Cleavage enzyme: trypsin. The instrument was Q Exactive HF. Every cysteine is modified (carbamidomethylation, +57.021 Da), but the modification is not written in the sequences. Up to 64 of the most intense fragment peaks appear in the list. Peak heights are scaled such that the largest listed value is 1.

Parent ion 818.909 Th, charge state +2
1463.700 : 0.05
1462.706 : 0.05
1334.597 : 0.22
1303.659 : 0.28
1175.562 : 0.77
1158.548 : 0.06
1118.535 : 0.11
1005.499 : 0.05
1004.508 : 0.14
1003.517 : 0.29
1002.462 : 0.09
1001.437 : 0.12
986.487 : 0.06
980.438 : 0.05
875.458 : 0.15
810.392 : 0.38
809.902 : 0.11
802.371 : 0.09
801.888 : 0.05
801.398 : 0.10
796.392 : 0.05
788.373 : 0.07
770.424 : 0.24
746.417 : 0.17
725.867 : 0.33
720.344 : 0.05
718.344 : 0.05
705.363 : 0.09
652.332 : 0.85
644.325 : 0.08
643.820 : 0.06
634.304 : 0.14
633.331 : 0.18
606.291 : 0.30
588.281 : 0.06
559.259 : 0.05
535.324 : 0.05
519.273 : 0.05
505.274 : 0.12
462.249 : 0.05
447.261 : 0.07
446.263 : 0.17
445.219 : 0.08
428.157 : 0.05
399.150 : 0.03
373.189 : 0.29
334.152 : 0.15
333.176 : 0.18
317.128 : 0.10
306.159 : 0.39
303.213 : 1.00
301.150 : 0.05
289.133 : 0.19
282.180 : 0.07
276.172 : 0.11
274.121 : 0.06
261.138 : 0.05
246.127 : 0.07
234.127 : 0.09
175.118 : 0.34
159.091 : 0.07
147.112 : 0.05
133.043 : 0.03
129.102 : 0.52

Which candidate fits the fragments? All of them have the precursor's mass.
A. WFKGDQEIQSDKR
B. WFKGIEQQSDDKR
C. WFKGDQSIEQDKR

Answer: A, WFKGDQEIQSDKR.

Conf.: 0.99
Assigned peaks: 159.091 [Imm-W] | 175.118 [y1] | 276.172 [int. FK] | 301.150 [int. KGD] | 303.213 [y2] | 306.159 [a2] | 334.152 [b2] | 445.219 [b3-NH3] | 462.249 [b3] | 505.274 [y4] | 519.273 [b4] | 588.281 [y10(2+)] | 633.331 [y5] | 634.304 [b5] | 643.820 [y11-NH3(2+)] | 644.325 [y11-NH3(2+) 13C] | 652.332 [y11(2+)] | 725.867 [y12(2+)] | 746.417 [y6] | 809.902 [precursor-H2O(2+)] | 810.392 [precursor-NH3(2+)] | 875.458 [y7] | 1003.517 [y8] | 1118.535 [y9] | 1158.548 [y10-NH3] | 1175.562 [y10] | 1303.659 [y11] | 1334.597 [b11] | 1462.706 [b12] | 1463.700 [b12 13C]